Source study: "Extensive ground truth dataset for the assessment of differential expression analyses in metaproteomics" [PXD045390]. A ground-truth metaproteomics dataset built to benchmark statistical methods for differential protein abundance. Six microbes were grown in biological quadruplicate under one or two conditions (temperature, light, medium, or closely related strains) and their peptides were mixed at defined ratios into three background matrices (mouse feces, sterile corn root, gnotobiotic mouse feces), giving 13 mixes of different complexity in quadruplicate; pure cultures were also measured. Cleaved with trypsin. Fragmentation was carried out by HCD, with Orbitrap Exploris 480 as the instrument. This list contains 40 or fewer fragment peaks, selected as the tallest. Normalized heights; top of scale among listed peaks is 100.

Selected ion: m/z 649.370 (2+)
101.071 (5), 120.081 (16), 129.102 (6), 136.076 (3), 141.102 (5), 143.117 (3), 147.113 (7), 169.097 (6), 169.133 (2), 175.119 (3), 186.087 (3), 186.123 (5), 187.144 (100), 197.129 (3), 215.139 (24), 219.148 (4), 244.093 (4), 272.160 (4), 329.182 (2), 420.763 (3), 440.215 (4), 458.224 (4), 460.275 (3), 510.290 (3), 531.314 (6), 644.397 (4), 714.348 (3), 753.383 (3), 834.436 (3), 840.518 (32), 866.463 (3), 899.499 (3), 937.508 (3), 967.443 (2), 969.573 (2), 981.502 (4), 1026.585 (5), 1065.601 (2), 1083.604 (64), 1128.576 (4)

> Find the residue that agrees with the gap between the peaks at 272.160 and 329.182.
Measured gap 57.022 versus residue mass 57.021: a match to glycine (G).

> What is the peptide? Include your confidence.
TIGGEPVIAELAK
Confidence: 99%

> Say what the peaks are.
y1 +K (147.11) | y4 +ELA (460.28) | y5 +A (531.31) | y6 +I (644.40) | y8 +PV (840.52) | y8^2 (420.76) | y10 +GE (1026.59) | y11 +G (1083.60) | b2 +TI (215.14) | b3 +G (272.16) | b4 +G (329.18) | b5 +E (458.22) | y1-18 (129.10) | y11-18 (1065.60) | b2-18 (197.13) | b5-18 (440.22) | a2 (187.14) | internal GGE (244.09) | internal PVIAE (510.29)

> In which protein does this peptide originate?
Cell division DNA translocase protein (RL0161, Q1MN02, Rhizobium johnstonii), residues 409 to 421; the same sequence is also encoded elsewhere (other genes: 17).

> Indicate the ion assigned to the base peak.
m/z 187.144 is a2: the first 2 residues (TI), charge 1+, minus CO.

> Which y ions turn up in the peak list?
y1, y4, y5, y6, y8, y10 and y11.

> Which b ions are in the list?
b2, b3, b4 and b5.